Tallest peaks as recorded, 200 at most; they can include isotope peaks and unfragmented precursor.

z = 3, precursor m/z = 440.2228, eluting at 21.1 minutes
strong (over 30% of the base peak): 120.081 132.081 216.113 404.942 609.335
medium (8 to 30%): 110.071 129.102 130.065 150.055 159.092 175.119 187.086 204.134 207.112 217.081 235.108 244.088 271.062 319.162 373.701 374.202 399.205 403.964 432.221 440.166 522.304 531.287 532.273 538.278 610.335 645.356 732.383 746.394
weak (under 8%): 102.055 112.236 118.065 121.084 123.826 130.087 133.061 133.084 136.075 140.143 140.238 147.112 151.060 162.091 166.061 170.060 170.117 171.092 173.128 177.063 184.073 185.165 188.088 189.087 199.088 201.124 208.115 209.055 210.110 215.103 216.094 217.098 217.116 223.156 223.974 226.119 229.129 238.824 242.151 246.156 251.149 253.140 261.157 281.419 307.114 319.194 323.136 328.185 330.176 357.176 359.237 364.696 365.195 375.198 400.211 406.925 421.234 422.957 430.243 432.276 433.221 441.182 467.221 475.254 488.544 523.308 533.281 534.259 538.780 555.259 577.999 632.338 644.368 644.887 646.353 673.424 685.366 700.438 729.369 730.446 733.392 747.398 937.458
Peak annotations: y1+ +R 175.119, y2+ +A 246.156, y3+ +I 359.237, y4+ +Y 522.304, y5+ +S 609.335, y6+ +H 746.394, y6++ 373.701, y7++ +I 430.243, y8+++ +E 330.176, y9++ +S 538.278, y2-NH3+ 229.129, y4-NH3++ 253.140, y6-NH3+ 729.369, y6-H2O++ 364.696, y7-H2O++ 421.234, b5-H2O+ 555.259, a2+ 216.113, int SEIH 467.221, Imm-E 102.055, Imm-H 110.071, Imm-Y 136.075, Imm-W 159.092, a2+ isotope 217.116, y6-H2O++ isotope 365.195, y6++ isotope 374.202, y4+ isotope 523.308, y9++ isotope 538.780, y5+ isotope 610.335, y6+ isotope 747.398
Top candidate: GWSEIHSYIAR 98%
PTMs: none | Formula: C60H87N17O17 | Calculated mass: 1317.6466 Da | Explained intensity: 28% | Bonds covered: 9 of 10 | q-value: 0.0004 | Neutral mass: 1317.647 Da | Order not shown by the fragments: G1-W2

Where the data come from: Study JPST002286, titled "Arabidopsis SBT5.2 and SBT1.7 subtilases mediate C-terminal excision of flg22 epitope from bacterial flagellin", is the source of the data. Apoplastic fluid or o-chlorophenol-extracted culture medium proteins (or gel pieces) reduced with TCEP, alkylated, Lys-C/trypsin digested, C18 desalted; flagellin digests extracted without trypsin. Nano-LC C18, Q Exactive DDA, HCD top10. Sample conditions: organism: Arabidopsis thaliana; strain: Columbia; material: native 2D gel piece of submerged culture medium; genotype: wild type; medium: B5 liquid medium with 1% sucrose; extract: in-gel Lys-C/trypsin digest. Proteins were proteolysed with trypsin. Spectra were recorded on Q Exactive using HCD fragmentation.